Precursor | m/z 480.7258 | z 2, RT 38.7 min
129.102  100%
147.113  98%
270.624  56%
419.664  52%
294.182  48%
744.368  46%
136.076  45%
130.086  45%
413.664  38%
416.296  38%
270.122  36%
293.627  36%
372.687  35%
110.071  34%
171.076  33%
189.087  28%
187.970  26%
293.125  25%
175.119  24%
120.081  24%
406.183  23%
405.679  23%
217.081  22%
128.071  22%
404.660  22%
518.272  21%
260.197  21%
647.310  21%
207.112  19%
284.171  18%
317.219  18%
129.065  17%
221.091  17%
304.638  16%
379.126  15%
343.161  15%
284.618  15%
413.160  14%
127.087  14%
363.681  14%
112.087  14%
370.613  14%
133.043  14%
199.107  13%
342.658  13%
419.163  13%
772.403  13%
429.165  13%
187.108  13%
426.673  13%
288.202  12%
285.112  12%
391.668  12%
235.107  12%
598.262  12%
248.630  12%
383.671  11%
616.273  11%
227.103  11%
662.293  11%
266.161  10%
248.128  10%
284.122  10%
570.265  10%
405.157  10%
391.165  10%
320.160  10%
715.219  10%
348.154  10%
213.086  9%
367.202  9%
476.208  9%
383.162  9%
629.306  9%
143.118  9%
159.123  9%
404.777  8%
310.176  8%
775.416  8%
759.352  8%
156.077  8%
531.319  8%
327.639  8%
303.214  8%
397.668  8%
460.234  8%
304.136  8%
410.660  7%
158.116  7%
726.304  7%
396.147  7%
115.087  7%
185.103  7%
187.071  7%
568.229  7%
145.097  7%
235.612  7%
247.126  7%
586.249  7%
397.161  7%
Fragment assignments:
147.113 → y1
284.171 → y2
518.272 → y4
647.310 → y5
744.368 → y6
372.687 → y6++
217.081 → b2
129.102 → y1-H2O
130.086 → y1-NH3
266.161 → y2-H2O
629.306 → y5-H2O
363.681 → y6-H2O++
189.087 → a2
598.262 → internal-PESFH
110.071 → immonium H
120.081 → immonium F
First choice: TDPESFHK - 99%
Modified residues: none; Formula: C42H61N11O15; Precursor error: +2.3 ppm; Bond coverage: 5 of 7; Source protein: Neuroblastoma amplified sequence (Nbas, E9Q411); Protein's organism: Mus musculus; Residues whose order the peaks leave open: T1-D2, S5-F6

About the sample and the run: The origin of the sample is Mus musculus. Digestion was done with trypsin. The peptide ions were fragmented by HCD; the mass spectrometer was Orbitrap Exploris 480.